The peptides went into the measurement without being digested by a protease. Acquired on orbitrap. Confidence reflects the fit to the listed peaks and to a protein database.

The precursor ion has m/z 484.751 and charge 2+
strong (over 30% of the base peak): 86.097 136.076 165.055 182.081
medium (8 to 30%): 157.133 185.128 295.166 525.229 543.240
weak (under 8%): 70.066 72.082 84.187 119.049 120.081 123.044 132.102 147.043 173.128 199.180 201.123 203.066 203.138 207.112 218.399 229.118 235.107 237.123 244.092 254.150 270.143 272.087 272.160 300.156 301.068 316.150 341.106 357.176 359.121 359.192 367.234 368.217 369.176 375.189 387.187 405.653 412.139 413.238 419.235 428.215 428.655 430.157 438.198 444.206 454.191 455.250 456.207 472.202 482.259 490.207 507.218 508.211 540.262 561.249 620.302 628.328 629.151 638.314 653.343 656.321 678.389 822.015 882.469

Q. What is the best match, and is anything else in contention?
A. ALDSSSILY (prob. 99%)

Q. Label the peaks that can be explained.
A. L/I immonium 86.097, y1 182.081, Y immonium 136.076, a2 157.133, b2 185.128, y2 295.166, b6-H2O 543.240, b6 561.249, b3 300.156, b4 387.187, int. DS 203.066, b7-H2O 656.321, b4-H2O 369.176, b5-H2O 456.207, int. SI 201.123, int. LDS 316.150, int. SI-CO 173.128, int. SSSI 375.189, a4 359.192, a3 272.160, int. LD 229.118

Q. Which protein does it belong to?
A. TBC1 domain family member 15 (TBC1D15, Q8TC07), residues 57 to 65.

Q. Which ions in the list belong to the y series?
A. y1 and y2.

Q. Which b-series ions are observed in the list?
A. b2, b3, b4 and b6.